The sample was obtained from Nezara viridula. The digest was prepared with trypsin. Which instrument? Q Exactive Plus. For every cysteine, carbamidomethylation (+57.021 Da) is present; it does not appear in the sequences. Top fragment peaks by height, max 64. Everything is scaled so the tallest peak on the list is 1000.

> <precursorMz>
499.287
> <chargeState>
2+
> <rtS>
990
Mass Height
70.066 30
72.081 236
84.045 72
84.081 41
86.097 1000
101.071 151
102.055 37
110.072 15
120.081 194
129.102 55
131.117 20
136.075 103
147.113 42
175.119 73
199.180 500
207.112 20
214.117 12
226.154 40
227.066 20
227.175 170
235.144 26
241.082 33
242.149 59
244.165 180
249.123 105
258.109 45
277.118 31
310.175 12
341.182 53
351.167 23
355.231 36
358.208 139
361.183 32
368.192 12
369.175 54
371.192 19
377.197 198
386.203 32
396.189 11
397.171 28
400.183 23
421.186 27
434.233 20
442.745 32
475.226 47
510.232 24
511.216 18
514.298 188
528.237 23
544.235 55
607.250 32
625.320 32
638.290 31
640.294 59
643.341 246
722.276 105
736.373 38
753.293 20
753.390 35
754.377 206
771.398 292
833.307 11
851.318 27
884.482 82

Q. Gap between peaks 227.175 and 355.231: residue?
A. With a residue mass of 128.059, glutamine (Q) matches the gap of 128.056.

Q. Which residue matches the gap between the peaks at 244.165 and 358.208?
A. Observed difference: 114.043. Matching residue: asparagine (N). Residue mass: 114.043.

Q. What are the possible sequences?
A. ILQEGVNPK
Chance of being right: 99%

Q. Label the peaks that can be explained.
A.
imm. L/I 86.10
a2 199.18
y7 771.40
y6 643.34
imm. V 72.08
y7-NH3 754.38
y7-H2O²⁺ 377.20
y5 514.30
y2 244.17
b2 227.18
imm. Q 101.07
y3 358.21
y8 884.48
imm. E-H2O 84.05
int LQ 242.15
y1-H2O 129.10
y3-NH3 341.18
int QE 258.11
y1 147.11
imm. K-NH3 84.08
y2-H2O 226.15
imm. E 102.06
b3 355.23
y7-H2O 753.39
y7²⁺ 386.20
y8²⁺ 442.75
imm. P 70.07
int EGVN 400.18
y8-NH3²⁺ 434.23
int LQE 371.19
int VN 214.12
int GVNP 368.19
Likely co-fragmented peptide: KGDNEVVDYNADR, 3+, precursor 498.90. Ions: y1 175.12, y3 361.18, y4 475.23, b5 544.24, y5 638.29